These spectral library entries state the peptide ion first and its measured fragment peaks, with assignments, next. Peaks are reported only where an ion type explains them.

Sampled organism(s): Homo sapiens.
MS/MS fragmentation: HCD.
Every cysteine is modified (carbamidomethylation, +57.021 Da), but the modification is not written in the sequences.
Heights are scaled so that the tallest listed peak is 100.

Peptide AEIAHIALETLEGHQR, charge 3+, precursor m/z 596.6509
102.056 37.4 Imm-E
110.072 40.6 Imm-H
173.092 31.3 a2
175.119 32.5 y1
201.087 50.0 b2
303.178 21.7 y2
304.649 12.7 y5-H2O^2+
314.172 21.2 b3
322.188 26.1 internal IAH
497.259 80.3 y4
522.268 21.8 b5
626.301 100.0 y5
635.352 28.8 b6
702.374 22.2 y12^2+
706.388 40.8 b7
739.386 34.1 y6
819.473 26.1 b8
840.433 35.8 y7
969.475 17.7 y8
1031.555 17.0 b10-H2O
1049.566 18.8 b10
1153.595 23.8 y10
Estimated confidence: 0.99

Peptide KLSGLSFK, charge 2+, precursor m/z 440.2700
120.081 13.0 Imm-F
129.103 100.0 y1-H2O
130.087 14.7 y1-NH3
147.113 21.0 y1
171.113 2.1 internal GL
201.123 2.2 internal LS
207.113 16.7 internal SF-CO
214.192 2.4 a2
224.176 5.7 b2-H2O
225.160 6.0 b2-NH3
235.108 2.5 internal SF
240.134 3.9 internal LSG-H2O
242.187 6.4 b2
258.145 6.7 internal LSG
276.171 4.9 y2-H2O
294.182 19.4 y2
345.177 6.6 internal SGLS
363.202 2.5 y3-H2O
371.228 1.6 internal LSGL
381.213 20.8 y3
431.265 5.5 prec-H2O^2+
431.756 28.0 prec-NH3^2+
494.300 3.6 y4
499.325 2.5 b5
551.320 14.7 y5
558.360 1.7 a6
568.349 2.7 b6-H2O
586.357 4.5 b6
620.341 5.9 y6-H2O
638.352 97.7 y6
705.431 3.4 a7
715.417 2.6 b7-H2O
716.406 2.7 b7-NH3
733.426 9.2 b7
751.435 73.1 y7
Estimated confidence: 0.99

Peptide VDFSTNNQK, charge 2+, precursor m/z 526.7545
101.072 4.7 Imm-Q
120.081 100.0 Imm-F
129.103 44.2 y1-H2O
130.087 14.0 y1-NH3
147.113 31.4 y1
187.108 37.6 a2
207.114 7.0 internal FS-CO
215.103 44.7 b2
235.108 19.1 internal FS
258.146 4.7 y2-NH3
275.172 4.7 y2
389.215 5.1 y3
503.259 14.4 y4
517.753 19.4 prec-H2O^2+
604.304 31.1 y5
691.338 52.0 y6
838.407 44.8 y7
953.434 32.1 y8
Estimated confidence: 0.99